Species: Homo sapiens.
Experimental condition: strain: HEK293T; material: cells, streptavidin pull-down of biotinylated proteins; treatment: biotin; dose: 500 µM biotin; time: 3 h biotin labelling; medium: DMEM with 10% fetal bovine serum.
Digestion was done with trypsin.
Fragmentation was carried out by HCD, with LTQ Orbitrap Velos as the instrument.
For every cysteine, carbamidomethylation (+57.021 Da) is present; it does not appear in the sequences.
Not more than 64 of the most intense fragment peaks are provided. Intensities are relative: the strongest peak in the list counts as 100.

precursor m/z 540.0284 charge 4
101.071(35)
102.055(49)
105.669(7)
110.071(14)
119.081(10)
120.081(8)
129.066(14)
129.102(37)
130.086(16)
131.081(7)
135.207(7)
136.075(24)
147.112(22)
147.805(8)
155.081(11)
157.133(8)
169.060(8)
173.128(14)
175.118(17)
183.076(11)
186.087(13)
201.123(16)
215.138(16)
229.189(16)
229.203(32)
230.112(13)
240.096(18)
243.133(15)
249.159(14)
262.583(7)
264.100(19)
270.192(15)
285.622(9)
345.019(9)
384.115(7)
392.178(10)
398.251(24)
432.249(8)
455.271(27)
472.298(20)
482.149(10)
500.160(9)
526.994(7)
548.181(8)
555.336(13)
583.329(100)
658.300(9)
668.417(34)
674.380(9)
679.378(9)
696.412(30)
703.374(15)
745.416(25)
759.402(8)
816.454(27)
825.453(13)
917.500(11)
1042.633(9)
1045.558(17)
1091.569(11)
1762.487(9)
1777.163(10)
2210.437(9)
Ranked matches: {"RLQGQLEQGDDTAAERLEK": "99%"}
Modifications: none
Elemental formula: C88H149N29O34
Precursor error: +1.1 ppm
Share of listed intensity explained: 47%
Bonds covered: 11 of 18
Source protein: ATP-binding cassette sub-family F member 1 (ABCF1, Q8NE71)
Location: 396-414
Organism: Homo sapiens
Order taken from the database: R1-L2, Q8-D11, E15-E18
Peaks accounted for: 101.071 = imm Q, 102.055 = imm E, 129.102 = y1-H2O, 130.086 = y1-NH3, 147.112 = y1, 270.192 = b2, 398.251 = b3, 455.271 = b4, 555.336 = a5, 583.329 = b5, 668.417 = a6, 674.380 = y5, 696.412 = b6, 745.416 = y6, 816.454 = y7, 825.453 = b7, 917.500 = y8